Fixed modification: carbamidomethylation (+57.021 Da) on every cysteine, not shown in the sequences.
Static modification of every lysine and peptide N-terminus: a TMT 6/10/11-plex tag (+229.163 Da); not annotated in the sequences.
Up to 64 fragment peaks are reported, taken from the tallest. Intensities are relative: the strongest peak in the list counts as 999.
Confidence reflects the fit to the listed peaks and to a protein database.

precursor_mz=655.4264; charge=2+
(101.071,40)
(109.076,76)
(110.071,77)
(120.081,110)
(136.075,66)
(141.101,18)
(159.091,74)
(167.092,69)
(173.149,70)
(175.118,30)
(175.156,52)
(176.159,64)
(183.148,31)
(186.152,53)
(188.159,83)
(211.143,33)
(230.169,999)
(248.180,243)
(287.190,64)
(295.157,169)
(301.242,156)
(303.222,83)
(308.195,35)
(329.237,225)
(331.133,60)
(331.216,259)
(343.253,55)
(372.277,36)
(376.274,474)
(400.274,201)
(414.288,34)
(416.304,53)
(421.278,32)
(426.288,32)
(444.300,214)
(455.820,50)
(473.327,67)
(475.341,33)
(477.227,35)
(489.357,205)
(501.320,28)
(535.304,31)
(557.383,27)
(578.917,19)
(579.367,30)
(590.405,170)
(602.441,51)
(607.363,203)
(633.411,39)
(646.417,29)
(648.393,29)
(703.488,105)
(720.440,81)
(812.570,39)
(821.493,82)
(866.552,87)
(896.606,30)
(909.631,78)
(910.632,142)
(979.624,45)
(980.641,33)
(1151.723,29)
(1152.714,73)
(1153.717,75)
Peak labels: 376.274 (y1), 489.357 (y2), 590.405 (y3), 703.488 (y4), 866.552 (y5), 331.216 (b1), 444.300 (b2), 607.363 (b3), 720.440 (b4), 821.493 (b5), 426.288 (b2-H2O), 303.222 (a1), 416.304 (a2), 579.367 (a3), 646.417 (p-H2O++), 136.075 (Imm-Y), 230.169 (tag ion)
Peptide call: TLYLTLK, almost certain
Precursor mass error: -3.1 ppm
Intensity explained: 50%
Backbone bonds with an ion: 6 of 6
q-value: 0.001
Protein: Transformation/transcription domain-associated protein (Trrap, Q80YV3)
Species: Mus musculus
Residues whose order the peaks leave open: none

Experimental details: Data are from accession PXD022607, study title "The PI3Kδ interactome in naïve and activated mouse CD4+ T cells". Material from Mus musculus was analysed. Sample details: material: CD4+ T cell blasts; extract: streptavidin affinity purification; mixed: p110δ-AviTag vs control pull-down, unstimulated vs TCR-stimulated. The digestion used trypsin. Mass spectrometer Q Exactive Plus, fragmentation HCD.